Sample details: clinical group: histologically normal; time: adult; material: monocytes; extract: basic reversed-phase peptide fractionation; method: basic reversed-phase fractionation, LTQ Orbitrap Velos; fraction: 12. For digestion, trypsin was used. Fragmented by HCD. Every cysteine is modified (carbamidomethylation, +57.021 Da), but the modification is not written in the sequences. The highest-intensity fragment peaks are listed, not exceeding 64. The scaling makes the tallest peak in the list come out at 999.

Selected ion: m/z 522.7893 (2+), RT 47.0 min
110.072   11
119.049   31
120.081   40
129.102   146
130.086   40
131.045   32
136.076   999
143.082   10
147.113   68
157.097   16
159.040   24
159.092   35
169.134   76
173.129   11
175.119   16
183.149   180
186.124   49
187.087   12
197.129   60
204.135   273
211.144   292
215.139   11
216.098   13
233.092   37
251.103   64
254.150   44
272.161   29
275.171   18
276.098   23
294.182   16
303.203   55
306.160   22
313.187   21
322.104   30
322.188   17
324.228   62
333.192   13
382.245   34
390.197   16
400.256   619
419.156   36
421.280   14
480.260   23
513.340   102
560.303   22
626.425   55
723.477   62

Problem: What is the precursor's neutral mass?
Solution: Mass (neutral) 1043.564 Da, computed as (m/z − 1.00728) × 2.

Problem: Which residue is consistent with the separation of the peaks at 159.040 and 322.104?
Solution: Gap 163.064: tyrosine (Y), residue mass 163.063.

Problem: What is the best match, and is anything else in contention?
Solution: [+43.0058]-DYPLIPVGK [99%]

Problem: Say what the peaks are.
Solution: imm Y (136.08), y4+ (400.26), internal PL (211.14), y2+ (204.14), internal PL-CO (183.15), y1-H2O+ (129.10), y5+ (513.34), internal PV-CO (169.13), y1+ (147.11), y7+ (723.48), internal PLI (324.23), internal PV (197.13), y3+ (303.20), y6+ (626.43), y2-H2O+ (186.12), internal PVG (254.15), y1-NH3+ (130.09), b3+ (419.16), y4-H2O+ (382.25), a1+ (131.05), b2+ (322.10), b1+ (159.04), internal VG (157.10), internal PLIP (421.28)

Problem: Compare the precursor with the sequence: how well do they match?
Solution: Taking 522.7898 as the calculated m/z, the error equals -1.1 ppm.

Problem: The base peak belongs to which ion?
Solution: The ion imm Y accounts for m/z 136.076: the immonium ion of tyrosine.